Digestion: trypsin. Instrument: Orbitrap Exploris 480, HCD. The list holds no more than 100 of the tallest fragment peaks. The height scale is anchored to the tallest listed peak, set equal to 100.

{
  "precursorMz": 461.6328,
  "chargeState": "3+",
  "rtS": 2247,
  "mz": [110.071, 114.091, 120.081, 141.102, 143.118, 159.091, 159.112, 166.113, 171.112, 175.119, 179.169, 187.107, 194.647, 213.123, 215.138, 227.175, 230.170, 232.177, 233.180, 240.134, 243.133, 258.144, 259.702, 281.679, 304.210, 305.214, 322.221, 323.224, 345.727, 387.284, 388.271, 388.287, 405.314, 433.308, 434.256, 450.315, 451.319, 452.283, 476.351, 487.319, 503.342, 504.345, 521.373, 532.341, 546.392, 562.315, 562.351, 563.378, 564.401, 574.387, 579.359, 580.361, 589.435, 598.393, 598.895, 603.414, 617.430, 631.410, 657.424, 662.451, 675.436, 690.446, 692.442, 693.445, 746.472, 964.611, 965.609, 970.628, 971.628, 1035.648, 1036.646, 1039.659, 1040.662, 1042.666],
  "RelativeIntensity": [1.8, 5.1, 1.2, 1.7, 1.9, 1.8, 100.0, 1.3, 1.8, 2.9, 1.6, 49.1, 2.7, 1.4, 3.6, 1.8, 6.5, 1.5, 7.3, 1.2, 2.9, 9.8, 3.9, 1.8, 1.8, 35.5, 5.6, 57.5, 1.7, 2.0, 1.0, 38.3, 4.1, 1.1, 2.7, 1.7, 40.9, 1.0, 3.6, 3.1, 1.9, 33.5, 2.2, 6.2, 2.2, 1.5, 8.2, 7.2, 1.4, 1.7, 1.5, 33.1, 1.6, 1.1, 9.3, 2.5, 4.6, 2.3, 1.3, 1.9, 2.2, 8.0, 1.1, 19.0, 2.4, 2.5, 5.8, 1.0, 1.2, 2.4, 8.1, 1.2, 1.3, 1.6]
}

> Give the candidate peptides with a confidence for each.
- SVAK(tmtpro)LEK(tmtpro), 98%

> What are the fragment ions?
143.118: VA-CO internal
159.112: a2
171.112: VA internal
187.107: b2
215.138: LE-CO internal
240.134: b3-H2O
243.133: LE internal
258.144: b3
281.679: y2-H2O++
305.214: tag ion
345.727: b4++
433.308: y1-H2O
451.319: y1
476.351: AK(tmtpro)-CO internal
504.345: AK(tmtpro) internal
546.392: K(tmtpro)L internal
562.351: y2-H2O
563.378: y4++
580.361: y2
598.895: y5++
603.414: VAK(tmtpro) internal
617.430: AK(tmtpro)L internal
662.451: a4
675.436: y3-H2O
690.446: b4
693.445: y3
746.472: AK(tmtpro)LE internal

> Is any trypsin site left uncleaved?
missed=1; after K4.